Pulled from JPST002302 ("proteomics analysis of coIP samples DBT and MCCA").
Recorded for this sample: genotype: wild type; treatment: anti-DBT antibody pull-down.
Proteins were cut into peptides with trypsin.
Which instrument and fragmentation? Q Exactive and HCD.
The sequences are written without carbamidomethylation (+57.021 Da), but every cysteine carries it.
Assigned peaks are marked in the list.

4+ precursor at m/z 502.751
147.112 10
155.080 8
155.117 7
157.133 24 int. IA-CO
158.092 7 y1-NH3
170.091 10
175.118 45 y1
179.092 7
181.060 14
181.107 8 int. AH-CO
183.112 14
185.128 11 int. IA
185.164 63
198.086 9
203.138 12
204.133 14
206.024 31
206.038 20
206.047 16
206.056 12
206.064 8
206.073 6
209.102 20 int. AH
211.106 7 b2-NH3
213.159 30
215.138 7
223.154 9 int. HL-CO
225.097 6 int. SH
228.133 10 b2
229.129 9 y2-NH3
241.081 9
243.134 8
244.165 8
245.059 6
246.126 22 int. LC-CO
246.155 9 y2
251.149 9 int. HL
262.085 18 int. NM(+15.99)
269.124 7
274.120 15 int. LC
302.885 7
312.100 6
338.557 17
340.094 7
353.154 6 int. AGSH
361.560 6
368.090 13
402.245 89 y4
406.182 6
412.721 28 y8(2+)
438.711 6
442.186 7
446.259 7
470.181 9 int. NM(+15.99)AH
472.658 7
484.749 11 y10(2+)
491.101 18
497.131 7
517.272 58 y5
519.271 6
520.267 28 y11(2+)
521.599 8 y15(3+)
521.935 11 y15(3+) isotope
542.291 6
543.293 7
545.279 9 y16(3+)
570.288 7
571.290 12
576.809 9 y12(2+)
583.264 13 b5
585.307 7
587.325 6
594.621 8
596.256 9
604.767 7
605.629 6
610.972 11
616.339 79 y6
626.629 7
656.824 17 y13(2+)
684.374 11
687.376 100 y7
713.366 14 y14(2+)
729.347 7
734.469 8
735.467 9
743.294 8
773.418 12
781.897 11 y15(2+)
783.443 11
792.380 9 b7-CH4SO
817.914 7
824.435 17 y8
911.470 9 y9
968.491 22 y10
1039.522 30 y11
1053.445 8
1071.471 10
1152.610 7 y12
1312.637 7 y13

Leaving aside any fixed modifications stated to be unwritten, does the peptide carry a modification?
Yes: oxidation on M3 and deamidation on N15.

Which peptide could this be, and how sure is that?
INM(+15.99)AHLCIAGSHAVN(+0.98)GVAR, very strong, 99%